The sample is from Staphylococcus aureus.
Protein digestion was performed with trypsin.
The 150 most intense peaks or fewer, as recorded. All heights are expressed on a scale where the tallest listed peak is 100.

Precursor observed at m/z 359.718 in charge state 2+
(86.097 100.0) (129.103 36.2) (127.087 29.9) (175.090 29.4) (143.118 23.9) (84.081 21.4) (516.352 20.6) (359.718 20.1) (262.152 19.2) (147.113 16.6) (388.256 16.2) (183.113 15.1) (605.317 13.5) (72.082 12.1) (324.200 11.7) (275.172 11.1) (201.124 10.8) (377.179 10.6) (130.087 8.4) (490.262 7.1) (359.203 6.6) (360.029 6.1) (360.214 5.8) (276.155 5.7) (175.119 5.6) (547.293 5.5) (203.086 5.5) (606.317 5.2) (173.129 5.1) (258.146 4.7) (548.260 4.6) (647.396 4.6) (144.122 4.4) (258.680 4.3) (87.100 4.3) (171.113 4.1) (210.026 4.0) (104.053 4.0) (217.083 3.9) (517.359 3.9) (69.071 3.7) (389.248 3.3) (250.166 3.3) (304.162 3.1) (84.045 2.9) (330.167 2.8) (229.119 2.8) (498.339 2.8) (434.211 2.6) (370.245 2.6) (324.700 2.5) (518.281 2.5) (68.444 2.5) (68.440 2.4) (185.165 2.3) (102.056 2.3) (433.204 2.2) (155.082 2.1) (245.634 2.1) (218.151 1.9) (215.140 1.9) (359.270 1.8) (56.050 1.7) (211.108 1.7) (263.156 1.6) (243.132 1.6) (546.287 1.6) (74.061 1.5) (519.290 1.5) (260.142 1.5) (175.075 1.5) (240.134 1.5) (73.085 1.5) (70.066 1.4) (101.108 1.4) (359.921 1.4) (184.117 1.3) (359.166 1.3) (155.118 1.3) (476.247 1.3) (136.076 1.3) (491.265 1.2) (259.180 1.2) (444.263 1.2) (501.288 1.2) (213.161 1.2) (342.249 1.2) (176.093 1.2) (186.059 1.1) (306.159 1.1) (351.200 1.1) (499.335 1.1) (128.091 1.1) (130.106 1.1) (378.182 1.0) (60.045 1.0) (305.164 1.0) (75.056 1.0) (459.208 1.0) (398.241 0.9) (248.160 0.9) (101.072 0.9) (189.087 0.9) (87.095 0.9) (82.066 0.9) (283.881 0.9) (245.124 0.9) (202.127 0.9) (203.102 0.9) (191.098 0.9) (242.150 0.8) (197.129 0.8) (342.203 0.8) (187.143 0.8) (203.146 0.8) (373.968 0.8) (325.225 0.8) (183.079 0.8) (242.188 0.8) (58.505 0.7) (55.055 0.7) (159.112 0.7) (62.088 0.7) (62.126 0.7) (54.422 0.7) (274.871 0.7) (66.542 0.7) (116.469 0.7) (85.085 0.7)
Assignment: AMKLGAK, 99%
Modifications: none | Intensity explained: 59% | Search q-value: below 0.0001
Assignments: 84.081 (immonium K-NH3), 85.085 (immonium K-NH3 iso1), 86.097 (immonium L/I), 87.100 (immonium L/I iso1), 101.108 (immonium K), 104.053 (immonium M), 129.103 (y1-H2O), 130.087 (y1-NH3), 130.106 (y1-H2O iso1), 143.118 (LG-CO internal), 144.122 (LG-CO internal iso1), 147.113 (y1), 171.113 (LG internal), 175.090 (a2), 176.093 (a2 iso1), 201.124 (y2-NH3), 202.127 (y2-NH3 iso1), 203.086 (b2), 218.151 (y2), 242.150 (LGA internal), 242.188 (KL internal), 250.166 (y5-NH3 2+), 258.146 (y3-NH3), 258.680 (y5 2+), 259.180 (y5 2+ iso1), 260.142 (MK internal), 275.172 (y3), 324.200 (y6 2+), 324.700 (y6 2+ iso1), 359.718 (p 2+), 370.245 (y4-H2O), 388.256 (y4), 444.263 (b4), 501.288 (b5), 516.352 (y5), 517.359 (y5 iso1), 647.396 (y6)